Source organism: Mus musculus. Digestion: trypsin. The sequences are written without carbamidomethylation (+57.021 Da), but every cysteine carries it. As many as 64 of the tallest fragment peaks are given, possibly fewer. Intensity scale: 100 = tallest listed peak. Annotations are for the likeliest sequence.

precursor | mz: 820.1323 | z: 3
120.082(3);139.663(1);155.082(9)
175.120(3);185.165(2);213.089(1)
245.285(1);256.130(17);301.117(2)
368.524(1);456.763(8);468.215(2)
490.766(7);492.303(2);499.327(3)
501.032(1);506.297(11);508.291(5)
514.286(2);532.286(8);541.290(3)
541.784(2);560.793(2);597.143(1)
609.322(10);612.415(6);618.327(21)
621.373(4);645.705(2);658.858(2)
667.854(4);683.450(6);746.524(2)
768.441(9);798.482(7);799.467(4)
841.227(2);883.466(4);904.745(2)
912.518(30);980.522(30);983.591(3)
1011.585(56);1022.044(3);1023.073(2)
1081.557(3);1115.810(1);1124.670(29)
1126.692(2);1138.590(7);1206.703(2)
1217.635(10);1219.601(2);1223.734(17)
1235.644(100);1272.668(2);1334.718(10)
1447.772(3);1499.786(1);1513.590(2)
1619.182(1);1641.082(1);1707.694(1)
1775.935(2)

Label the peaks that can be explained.
mz,ion
175.120,y1 +R
508.291,y4 +AYV
621.373,y5 +L
768.441,y6 +F
883.466,y7 +D
980.522,y8 +P
490.766,y8(2+)
1081.557,y9 +T
541.290,y9(2+)
1138.590,y10 +G
1235.644,y11 +P
618.327,y11(2+)
1334.718,y12 +V
667.854,y12(2+)
1775.935,y16
499.327,b5
612.415,b6 +L
683.450,b7 +A
798.482,b8 +D
912.518,b9 +N
456.763,b9(2+)
1011.585,b10 +V
506.297,b10(2+)
1124.670,b11 +I
1223.734,b12 +V
532.286,y9-H2O(2+)
560.793,y10-H2O(2+)
1217.635,y11-H2O
609.322,y11-H2O(2+)
658.858,y12-H2O(2+)
1206.703,b12-NH3
983.591,a10
155.082,int. PG
213.089,int. PD
256.130,int. PGT
301.117,int. ADN
120.082,F immonium

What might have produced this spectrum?
KGTVLLADNVIVPGTPDFLAYVR
Est. probability: 99%
Other possibilities: -

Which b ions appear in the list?
b5, b6, b7, b8, b9, b10, b11 and b12.

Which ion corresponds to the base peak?
Peak at m/z 1235.644, assigned y11: the last 11 residues (PGTPDFLAYVR), charge 1+.

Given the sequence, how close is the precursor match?
Theoretical m/z = 820.1283, thus error = +4.8 ppm.

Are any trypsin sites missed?
1 found, after K1.